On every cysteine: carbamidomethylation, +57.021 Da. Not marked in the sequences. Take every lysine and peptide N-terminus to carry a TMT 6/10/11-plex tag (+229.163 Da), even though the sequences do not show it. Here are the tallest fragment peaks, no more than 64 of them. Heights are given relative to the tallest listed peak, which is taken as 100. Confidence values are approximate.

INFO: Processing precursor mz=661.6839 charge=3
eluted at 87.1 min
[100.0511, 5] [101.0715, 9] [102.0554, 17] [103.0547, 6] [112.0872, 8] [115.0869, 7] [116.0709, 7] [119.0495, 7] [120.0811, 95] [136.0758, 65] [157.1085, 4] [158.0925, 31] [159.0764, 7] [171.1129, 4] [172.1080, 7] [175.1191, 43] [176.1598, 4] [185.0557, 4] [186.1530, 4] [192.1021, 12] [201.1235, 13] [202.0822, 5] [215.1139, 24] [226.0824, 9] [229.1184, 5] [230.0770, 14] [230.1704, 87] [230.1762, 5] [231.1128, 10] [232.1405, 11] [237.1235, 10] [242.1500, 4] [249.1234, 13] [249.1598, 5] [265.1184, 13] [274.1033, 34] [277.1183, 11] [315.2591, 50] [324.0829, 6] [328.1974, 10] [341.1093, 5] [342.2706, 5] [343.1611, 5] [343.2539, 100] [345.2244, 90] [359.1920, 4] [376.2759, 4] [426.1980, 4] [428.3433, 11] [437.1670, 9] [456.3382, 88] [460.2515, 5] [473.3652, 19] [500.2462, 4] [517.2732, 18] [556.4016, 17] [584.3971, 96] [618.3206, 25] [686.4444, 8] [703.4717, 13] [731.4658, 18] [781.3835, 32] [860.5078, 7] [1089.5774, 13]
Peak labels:
101.0715,imm. Q
102.0554,imm. E
112.0872,imm. R-NH3
120.0811,imm. F
136.0758,imm. Y
157.1085,y1-H2O
158.0925,y1-NH3
159.0764,internal-TG
171.1129,internal-LG
175.1191,y1
201.1235,internal-DI-CO
202.0822,internal-ND-CO
215.1139,y2-NH3
229.1184,internal-DI
230.0770,internal-ND
230.1704,tag ion
232.1405,y2
237.1235,internal-YT-CO
242.1500,internal-IQ
249.1234,internal-FE-CO
265.1184,internal-YT
274.1033,internal-TGD
277.1183,internal-FE
315.2591,a1
328.1974,y3-NH3
343.1611,internal-NDI
343.2539,b1
345.2244,y3
428.3433,a2
437.1670,internal-YTGD
456.3382,b2
460.2515,y4
500.2462,y5-NH3
517.2732,y5
556.4016,a3
584.3971,b3
618.3206,y6
703.4717,a4
731.4658,b4
781.3835,y7
860.5078,b5
1089.5774,b7
Rank 1: IIQFENDIYTGDLGR
Estimated probability: 99%
Not ruled out: n/a
Mods: only the fixed ones
Elemental formula: C86[13C]4H140N21[15N]O28
Intensity explained: 89%
Cleavages seen: 13 of 14
Order not shown by the fragments: N6-D7

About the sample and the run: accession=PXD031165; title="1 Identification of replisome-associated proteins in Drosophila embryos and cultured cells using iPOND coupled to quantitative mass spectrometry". The analysed material came from Drosophila melanogaster. The sample: material: whole embryos; time: 3-5 h after egg laying (post-MZT); extract: iPOND streptavidin pull-down of EdU-labelled nascent chromatin; multiplexed conditions: EdU pulse and thymidine chase replicates. Protein digestion was performed with trypsin. Ion dissociation was performed by HCD.